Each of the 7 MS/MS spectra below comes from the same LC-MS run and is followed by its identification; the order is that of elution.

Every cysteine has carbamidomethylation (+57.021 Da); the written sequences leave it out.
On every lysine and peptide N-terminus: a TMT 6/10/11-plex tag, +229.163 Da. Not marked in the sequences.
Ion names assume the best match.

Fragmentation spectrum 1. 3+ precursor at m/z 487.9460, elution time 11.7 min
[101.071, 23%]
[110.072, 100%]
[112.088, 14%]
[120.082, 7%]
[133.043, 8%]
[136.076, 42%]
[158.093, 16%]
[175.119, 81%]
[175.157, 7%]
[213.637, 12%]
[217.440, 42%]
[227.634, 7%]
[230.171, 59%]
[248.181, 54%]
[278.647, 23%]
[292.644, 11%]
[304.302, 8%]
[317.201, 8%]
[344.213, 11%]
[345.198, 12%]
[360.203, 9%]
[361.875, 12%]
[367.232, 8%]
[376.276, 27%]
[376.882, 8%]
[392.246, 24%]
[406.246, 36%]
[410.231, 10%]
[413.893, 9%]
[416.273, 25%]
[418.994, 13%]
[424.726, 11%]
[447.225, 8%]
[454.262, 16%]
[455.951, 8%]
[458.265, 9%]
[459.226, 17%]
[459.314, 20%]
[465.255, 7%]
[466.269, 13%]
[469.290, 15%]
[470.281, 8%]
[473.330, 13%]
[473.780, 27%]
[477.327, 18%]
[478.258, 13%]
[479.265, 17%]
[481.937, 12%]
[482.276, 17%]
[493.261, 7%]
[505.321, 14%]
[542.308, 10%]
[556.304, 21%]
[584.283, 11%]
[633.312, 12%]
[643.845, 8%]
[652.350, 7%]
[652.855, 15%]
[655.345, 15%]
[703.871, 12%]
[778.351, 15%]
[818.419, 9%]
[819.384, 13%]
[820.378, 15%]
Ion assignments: {"110.072": "immonium H", "112.088": "immonium R-NH3", "120.082": "immonium F", "230.171": "tag ion", "360.203": "b4^2", "376.276": "y1", "424.726": "b5^2", "459.314": "y2-H2O", "465.255": "y6-H2O^2", "477.327": "y2", "481.937": "precursor-H2O^3", "482.276": "precursor-NH3^3", "493.261": "b6^2"}
Best match: REFGEHTK [high, 95%]
Matched intensity: 27%
Order not shown by the fragments: R1-G4

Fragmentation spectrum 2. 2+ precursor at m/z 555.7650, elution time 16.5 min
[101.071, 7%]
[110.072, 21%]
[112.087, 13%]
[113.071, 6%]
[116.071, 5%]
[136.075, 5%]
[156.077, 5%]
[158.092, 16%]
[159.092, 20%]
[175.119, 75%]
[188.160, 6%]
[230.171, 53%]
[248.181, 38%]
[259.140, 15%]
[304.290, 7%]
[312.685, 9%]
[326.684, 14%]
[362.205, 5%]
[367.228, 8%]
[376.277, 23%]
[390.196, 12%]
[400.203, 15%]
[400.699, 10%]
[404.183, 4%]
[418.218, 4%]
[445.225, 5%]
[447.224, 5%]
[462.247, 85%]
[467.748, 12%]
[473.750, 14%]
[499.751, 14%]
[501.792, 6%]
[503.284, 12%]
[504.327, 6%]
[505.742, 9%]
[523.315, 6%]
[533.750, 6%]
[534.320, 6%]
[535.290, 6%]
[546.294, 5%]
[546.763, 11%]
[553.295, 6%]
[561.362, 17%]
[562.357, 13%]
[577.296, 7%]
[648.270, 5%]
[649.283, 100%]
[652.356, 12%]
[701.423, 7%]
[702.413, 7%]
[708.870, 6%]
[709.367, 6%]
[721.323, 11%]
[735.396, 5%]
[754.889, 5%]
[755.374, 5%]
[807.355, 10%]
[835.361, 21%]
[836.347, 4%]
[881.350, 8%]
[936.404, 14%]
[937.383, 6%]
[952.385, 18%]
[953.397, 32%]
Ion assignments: {"112.087": "immonium R-NH3", "158.092": "y1-NH3", "159.092": "immonium W", "175.119": "y1", "230.171": "tag ion", "259.140": "y2-NH3", "362.205": "a1", "390.196": "b1", "445.225": "y3-NH3", "447.224": "b2", "462.247": "y3", "546.763": "precursor-H2O^2", "649.283": "b4", "721.323": "y6", "835.361": "b5", "936.404": "b6"}
Best match: CGSDWTR [high, 90%]
Matched intensity: 49%
Order not shown by the fragments: S3-D4

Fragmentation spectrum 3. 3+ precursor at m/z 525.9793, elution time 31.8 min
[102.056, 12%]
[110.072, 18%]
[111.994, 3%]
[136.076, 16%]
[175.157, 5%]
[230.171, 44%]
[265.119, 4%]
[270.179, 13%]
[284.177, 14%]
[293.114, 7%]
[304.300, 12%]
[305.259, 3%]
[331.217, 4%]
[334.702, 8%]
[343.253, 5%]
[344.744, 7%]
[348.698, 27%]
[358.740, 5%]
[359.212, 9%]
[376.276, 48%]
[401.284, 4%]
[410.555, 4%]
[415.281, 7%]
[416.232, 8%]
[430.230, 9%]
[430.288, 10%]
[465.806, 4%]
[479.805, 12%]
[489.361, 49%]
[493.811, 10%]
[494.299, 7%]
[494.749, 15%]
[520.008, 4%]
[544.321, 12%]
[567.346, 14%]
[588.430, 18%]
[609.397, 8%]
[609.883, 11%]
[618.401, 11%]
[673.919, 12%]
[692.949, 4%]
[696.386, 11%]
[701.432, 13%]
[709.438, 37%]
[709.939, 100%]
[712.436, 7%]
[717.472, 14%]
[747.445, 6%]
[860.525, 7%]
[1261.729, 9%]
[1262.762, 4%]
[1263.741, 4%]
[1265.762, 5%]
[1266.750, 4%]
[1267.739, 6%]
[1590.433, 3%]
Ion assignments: {"102.056": "immonium E", "110.072": "immonium H", "136.076": "immonium Y", "230.171": "tag ion", "284.177": "b3^2", "343.253": "b1", "348.698": "b4^2", "376.276": "y1", "430.230": "b5^2", "430.288": "b2", "489.361": "y2", "494.749": "b6^2", "567.346": "b3", "588.430": "y3", "696.386": "b4", "717.472": "y4"}
Best match: LSHEYEVIK [very high, 99%]
Matched intensity: 44%
Order not shown by the fragments: none

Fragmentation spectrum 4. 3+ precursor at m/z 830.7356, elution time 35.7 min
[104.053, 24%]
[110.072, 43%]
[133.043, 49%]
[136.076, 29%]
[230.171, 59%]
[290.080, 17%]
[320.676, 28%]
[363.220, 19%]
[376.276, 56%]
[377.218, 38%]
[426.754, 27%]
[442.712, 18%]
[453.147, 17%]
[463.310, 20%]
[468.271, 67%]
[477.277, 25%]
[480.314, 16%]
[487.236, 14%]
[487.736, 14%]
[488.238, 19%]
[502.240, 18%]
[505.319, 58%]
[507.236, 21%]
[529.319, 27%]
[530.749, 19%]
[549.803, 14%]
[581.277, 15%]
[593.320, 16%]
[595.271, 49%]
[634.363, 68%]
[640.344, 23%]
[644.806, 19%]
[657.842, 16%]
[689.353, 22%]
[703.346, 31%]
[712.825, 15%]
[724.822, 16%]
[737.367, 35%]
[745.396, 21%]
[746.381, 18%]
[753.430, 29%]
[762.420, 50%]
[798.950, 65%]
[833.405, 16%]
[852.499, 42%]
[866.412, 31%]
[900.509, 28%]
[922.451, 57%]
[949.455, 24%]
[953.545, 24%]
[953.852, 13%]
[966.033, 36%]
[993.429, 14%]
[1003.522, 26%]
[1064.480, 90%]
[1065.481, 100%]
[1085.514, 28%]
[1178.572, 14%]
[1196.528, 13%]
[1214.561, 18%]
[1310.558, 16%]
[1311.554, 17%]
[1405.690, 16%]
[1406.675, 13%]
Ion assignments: {"110.072": "immonium H", "133.043": "immonium C(cam)", "136.076": "immonium Y", "230.171": "tag ion", "290.080": "CE internal", "320.676": "b3^2", "376.276": "y1", "377.218": "b4^2", "426.754": "b5^2", "453.147": "YCE internal", "468.271": "b6-H2O^2", "477.277": "b6^2", "480.314": "b2", "505.319": "y2", "549.803": "b7-H2O^2", "634.363": "y3", "640.344": "b3", "703.346": "b9^2", "745.396": "y4-NH3", "753.430": "b4", "762.420": "y4", "852.499": "b5", "922.451": "y5", "953.545": "b6", "1085.514": "y6", "1214.561": "y7", "1405.690": "b9"}
Best match: LHCIVTYCEYCQEEK [very high, 99%]
Matched intensity: 50%
Order not shown by the fragments: L1-H2, Y7-C8

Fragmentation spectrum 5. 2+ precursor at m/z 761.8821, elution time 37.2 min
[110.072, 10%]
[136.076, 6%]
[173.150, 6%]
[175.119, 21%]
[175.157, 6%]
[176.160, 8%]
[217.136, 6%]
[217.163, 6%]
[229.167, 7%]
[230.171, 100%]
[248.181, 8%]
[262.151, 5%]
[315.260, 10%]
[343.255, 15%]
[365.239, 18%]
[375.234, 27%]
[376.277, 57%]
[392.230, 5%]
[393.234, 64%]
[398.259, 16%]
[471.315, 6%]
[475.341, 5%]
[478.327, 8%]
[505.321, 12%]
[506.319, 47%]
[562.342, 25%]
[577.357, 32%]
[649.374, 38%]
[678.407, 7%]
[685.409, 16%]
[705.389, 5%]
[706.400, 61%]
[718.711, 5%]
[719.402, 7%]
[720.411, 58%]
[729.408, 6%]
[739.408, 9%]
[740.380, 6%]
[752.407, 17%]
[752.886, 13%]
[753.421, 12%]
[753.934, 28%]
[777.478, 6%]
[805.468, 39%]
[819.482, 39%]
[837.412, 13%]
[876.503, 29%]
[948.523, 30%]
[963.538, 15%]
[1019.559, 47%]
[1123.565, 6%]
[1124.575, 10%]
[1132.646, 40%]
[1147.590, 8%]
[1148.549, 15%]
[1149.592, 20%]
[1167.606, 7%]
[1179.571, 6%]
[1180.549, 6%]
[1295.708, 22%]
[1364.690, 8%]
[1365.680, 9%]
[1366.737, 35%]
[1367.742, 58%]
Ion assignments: {"175.119": "y1", "230.171": "tag ion", "262.151": "y2", "315.260": "a1", "343.255": "b1", "375.234": "y3", "471.315": "b2"}
Best match: LQESCWDLSR [high, 90%]
Matched intensity: 14%
Order not shown by the fragments: E3-D7

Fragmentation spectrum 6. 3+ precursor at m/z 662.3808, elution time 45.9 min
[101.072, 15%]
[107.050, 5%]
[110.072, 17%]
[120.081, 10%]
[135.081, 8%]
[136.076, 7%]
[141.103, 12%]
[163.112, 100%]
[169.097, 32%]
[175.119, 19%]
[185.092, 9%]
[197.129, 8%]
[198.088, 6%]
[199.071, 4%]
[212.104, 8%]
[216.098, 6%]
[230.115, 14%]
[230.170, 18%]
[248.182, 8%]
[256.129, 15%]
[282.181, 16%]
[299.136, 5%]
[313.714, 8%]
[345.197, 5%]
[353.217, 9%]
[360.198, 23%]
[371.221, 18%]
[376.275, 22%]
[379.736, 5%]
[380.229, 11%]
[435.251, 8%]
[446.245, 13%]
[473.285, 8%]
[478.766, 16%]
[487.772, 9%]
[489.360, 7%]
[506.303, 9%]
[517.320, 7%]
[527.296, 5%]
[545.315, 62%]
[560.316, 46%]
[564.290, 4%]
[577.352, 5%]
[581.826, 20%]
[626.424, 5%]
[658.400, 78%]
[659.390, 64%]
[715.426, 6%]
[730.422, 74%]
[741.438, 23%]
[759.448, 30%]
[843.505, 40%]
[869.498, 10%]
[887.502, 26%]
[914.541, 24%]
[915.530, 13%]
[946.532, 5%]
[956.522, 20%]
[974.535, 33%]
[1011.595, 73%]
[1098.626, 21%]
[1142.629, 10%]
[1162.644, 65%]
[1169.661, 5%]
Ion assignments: {"101.072": "immonium Q", "141.103": "PA-CO internal", "169.097": "PA internal", "175.119": "y1", "185.092": "SP internal", "198.088": "QS-H2O internal", "212.104": "TQ-H2O internal", "216.098": "QS internal", "230.115": "TQ internal", "230.170": "tag ion", "256.129": "SPA internal", "282.181": "PAL internal", "345.197": "b1", "353.217": "PALA internal", "360.198": "y3", "446.245": "b2", "473.285": "y4", "506.303": "y10^2", "517.320": "a3", "545.315": "b3", "560.316": "y5", "658.400": "b4", "659.390": "y6", "730.422": "y7", "741.438": "b5-H2O", "759.448": "b5", "843.505": "y8", "869.498": "b6-H2O", "887.502": "b6", "914.541": "y9", "956.522": "b7-H2O", "974.535": "b7", "1011.595": "y10", "1098.626": "y11", "1142.629": "b9"}
Best match: DTVLTQSPALAVSLGQR [very high, 99%]
Matched intensity: 68%
Order not shown by the fragments: G15-Q16

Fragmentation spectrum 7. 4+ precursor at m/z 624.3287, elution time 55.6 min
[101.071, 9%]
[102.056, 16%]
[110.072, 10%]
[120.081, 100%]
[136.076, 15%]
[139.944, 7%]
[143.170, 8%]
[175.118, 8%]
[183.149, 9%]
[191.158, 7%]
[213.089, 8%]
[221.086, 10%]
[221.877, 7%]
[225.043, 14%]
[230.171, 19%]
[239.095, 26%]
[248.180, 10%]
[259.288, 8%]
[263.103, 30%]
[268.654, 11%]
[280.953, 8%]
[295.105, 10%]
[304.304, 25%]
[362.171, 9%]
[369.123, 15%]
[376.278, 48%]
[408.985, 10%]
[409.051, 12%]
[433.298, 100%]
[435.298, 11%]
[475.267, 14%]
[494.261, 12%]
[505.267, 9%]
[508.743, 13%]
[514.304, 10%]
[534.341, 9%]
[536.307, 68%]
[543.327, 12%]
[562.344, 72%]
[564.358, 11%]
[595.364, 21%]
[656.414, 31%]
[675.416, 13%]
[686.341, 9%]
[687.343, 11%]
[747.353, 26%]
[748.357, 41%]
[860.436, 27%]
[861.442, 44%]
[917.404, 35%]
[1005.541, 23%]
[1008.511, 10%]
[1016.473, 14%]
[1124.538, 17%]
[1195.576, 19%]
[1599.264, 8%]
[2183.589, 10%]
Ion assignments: {"101.071": "immonium Q", "120.081": "immonium F", "230.171": "tag ion", "268.654": "y2^2", "362.171": "VFD internal", "376.278": "y1", "475.267": "b3", "536.307": "y2", "687.343": "b5", "917.404": "b7", "1016.473": "b8"}
Best match: ASSPDDDVQQVVFDLICK [high, 90%]
Matched intensity: 29%
Order not shown by the fragments: A1-S3, P4-D5, Q9-I16

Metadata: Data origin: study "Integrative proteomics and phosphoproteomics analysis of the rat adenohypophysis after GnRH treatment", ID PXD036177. Species of origin: Rattus norvegicus. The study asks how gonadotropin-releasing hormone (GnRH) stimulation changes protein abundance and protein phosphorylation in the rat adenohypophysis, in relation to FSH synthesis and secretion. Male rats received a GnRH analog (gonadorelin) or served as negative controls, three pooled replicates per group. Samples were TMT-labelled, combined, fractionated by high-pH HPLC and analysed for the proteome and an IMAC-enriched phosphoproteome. Sample conditions: material: adenohypophysis; multiplexed conditions: negative control and GnRH (gonadorelin) treated. Digest: trypsin. MS instrument: Q Exactive HF | fragmentation: HCD.